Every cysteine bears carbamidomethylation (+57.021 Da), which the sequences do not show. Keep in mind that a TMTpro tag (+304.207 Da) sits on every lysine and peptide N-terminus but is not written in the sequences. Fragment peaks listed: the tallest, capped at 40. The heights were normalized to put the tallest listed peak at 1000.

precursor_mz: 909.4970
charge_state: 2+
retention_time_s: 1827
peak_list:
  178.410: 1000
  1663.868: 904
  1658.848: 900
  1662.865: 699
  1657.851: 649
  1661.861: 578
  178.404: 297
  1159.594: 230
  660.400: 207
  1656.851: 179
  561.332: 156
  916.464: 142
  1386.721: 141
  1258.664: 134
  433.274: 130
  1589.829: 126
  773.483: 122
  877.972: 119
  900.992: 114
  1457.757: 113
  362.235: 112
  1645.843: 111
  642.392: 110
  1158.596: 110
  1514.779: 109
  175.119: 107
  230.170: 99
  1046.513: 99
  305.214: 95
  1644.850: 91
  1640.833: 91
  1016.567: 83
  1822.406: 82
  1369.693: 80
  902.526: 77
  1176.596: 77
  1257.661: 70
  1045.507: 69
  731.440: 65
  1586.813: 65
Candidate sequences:
#1 GAQVIENCPVTGIR	secure
Formula: C71[13C]7H133N21[15N]2O24S
Mass error: +0.2 ppm
Intensity explained: 19%
Bonds covered: 9 of 13
Protein match: Sarcosine dehydrogenase, mitochondrial (SARDH, Q9UL12)
Species: Homo sapiens
Measured neutral mass: 1816.979 Da
Labelled peaks: y1 (175.119), intact tag (305.214), b1 (362.235), b2 (433.274), b3 (561.332), y6 (642.392), b4 (660.400), b5 (773.483), b6 (902.526), y8 (916.464), b7 (1016.567), y9 (1045.507), y10 (1158.596), b8 (1176.596), y11 (1257.661)

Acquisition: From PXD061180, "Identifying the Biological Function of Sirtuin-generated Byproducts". Sample: Homo sapiens. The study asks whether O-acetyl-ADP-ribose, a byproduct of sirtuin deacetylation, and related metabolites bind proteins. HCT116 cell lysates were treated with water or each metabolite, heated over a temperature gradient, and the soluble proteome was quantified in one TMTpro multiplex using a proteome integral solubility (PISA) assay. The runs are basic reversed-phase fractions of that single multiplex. The sample: strain: HCT116; material: cell lysate; extract: soluble fraction after 48-58 °C heat gradient; multiplexed treatments: water control, O-acetyl-ADP-ribose, ADP-ribose, nicotinamide, NAD, AMP (1 mM each). Protein cleavage by trypsin. MS instrument: Orbitrap Fusion Lumos | fragmentation: HCD.